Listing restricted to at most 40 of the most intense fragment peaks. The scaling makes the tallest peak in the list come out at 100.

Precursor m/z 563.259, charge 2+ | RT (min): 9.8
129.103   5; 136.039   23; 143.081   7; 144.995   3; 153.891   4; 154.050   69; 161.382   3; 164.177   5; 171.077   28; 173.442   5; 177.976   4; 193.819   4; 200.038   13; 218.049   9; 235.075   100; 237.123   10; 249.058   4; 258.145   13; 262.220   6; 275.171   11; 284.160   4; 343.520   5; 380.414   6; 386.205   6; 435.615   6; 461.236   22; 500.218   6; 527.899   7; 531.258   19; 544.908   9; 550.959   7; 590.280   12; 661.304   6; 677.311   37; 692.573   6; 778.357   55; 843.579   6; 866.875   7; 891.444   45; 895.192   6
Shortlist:
* SM(+15.99)ITSEGEQK [very strong]
Modified residues: oxidation on M2
Theoretical neutral mass: 1124.5020 Da
Explained intensity: 59%
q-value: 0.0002
Residues whose order the peaks leave open: S1-M2, G7-E8, Q9-K10
Ions assigned: 129.10 [y1-H2O]; 171.08 [b2-CH4SO]; 235.08 [b2]; 258.15 [y2-NH3]; 275.17 [y2]; 284.16 [b3-CH4SO]; 386.21 [y3-H2O]; 461.24 [y4]; 531.26 [prec-CH4SO^2]; 590.28 [y5]; 677.31 [y6]; 778.36 [y7]; 891.44 [y8]

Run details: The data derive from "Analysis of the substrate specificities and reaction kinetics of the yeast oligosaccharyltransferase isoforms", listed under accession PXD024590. The sample originates from Saccharomyces cerevisiae. The sample: strain: BY4742 derivative; material: purified oligosaccharyltransferase complex; genotype: OST3 complex only (ost6 deletion, OST3 overexpression, OST4-1D4 tag); extract: tryptic peptides, EndoH deglycosylated. The peptides result from digestion with trypsin. Instrument: Q Exactive, HCD.